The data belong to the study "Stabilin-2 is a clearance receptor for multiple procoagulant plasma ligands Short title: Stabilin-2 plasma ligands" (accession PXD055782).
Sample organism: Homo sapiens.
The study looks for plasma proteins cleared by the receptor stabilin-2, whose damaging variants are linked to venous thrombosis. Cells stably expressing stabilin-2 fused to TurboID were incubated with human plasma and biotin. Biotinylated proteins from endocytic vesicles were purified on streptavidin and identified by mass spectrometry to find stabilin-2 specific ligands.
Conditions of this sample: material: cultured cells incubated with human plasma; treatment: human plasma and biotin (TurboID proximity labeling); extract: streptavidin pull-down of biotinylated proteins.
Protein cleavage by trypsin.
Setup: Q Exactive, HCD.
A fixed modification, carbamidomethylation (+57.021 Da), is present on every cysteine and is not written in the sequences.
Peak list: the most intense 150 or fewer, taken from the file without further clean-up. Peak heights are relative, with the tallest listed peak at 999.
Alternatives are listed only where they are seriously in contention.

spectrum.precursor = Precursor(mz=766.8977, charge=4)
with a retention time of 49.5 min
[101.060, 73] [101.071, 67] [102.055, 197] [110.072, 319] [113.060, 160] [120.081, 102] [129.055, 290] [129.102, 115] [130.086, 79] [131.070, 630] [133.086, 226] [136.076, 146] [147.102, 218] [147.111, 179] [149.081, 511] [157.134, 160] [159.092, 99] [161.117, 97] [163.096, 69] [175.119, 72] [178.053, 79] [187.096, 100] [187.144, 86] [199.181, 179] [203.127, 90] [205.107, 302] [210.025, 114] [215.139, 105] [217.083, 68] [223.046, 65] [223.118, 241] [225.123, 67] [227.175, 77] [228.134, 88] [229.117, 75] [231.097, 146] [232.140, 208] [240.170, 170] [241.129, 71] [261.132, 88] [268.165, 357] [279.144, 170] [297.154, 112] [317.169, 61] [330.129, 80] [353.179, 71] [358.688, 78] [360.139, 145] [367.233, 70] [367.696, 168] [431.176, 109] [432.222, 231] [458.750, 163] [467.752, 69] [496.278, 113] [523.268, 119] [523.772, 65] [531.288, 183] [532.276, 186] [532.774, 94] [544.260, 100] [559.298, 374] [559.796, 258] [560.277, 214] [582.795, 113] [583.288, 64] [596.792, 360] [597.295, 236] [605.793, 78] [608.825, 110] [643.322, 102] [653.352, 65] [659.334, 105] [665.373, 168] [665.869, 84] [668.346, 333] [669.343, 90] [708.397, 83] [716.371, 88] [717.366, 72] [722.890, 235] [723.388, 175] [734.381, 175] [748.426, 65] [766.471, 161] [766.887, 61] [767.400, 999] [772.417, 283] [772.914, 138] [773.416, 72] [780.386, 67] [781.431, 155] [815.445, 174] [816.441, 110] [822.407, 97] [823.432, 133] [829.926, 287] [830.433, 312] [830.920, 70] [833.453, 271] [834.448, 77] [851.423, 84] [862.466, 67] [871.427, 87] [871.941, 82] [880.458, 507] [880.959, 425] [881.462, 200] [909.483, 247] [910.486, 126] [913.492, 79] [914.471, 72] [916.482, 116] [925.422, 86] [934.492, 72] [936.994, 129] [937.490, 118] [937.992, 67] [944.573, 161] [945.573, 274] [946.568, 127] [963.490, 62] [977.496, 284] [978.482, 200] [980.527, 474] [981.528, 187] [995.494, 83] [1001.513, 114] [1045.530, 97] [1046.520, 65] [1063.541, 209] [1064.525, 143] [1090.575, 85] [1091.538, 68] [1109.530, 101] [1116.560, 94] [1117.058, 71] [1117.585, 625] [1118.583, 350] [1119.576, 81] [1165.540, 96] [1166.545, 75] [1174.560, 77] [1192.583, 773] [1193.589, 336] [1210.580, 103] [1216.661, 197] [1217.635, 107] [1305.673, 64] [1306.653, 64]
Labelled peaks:
b10: 1192.583
y10: 1117.585
y16^2: 880.458
y9: 980.527
y16^2 iso1: 880.959
y10^2: 559.298
b10^2: 596.792
b2: 268.165
y10 iso1: 1118.583
b10 iso1: 1193.589
y6: 668.346
imm(H): 110.072
y15^2 iso1: 830.433
y15^2: 829.926
y14^2: 772.417
b7: 833.453
y10^2 iso1: 559.796
y8: 909.483
b10^2 iso1: 597.295
y13^2: 722.890
y4: 432.222
b9: 1063.541
y2: 232.140
y16^2 iso2: 881.462
y11: 1216.661
imm(E): 102.055
y9 iso1: 981.528
b9^2: 532.276
y5: 531.288
y13^2 iso1: 723.388
b6: 734.381
b7-H2O: 815.445
a2: 240.170
b6^2: 367.696
y12^2: 665.373
b8-H2O^2: 458.750
y7: 781.431
internal TE: 231.097
internal TEE: 360.139
y14^2 iso1: 772.914
y17^2: 936.994
y8 iso1: 910.486
b9-H2O^2: 523.268
y17^2 iso1: 937.490
b8-H2O: 916.482
y18^2: 1001.513
b4: 496.278
y11^2: 608.825
b7-H2O iso1: 816.441
internal TDVD: 431.176
internal IT: 215.139
b9-H2O: 1045.530
y20^2: 1116.560
b9^2 iso1: 532.774
internal QV: 228.134
b6-H2O: 716.371
internal IT-CO: 187.144
y12^2 iso1: 665.869
y16-NH3^2: 871.941
internal DVD: 330.129
b6-H2O^2: 358.688
b7 iso1: 834.448
b10-H2O: 1174.560
internal VE: 229.117
y14^2 iso2: 773.416
b8: 934.492
y1: 175.119
y20^2 iso1: 1117.058
b3: 367.233
b8^2: 467.752
internal TD: 217.083
y17^2 iso2: 937.992
imm(Q): 101.071
b9-NH3: 1046.520
b9-H2O^2 iso1: 523.772
b11: 1305.673
y9-NH3: 963.490
b5^2: 317.169
Best hit: [Delta:H(2)C(2)]-LQVEHTVTEEITDVDLVHAQIHVAEGR
Assignment confidence: 30%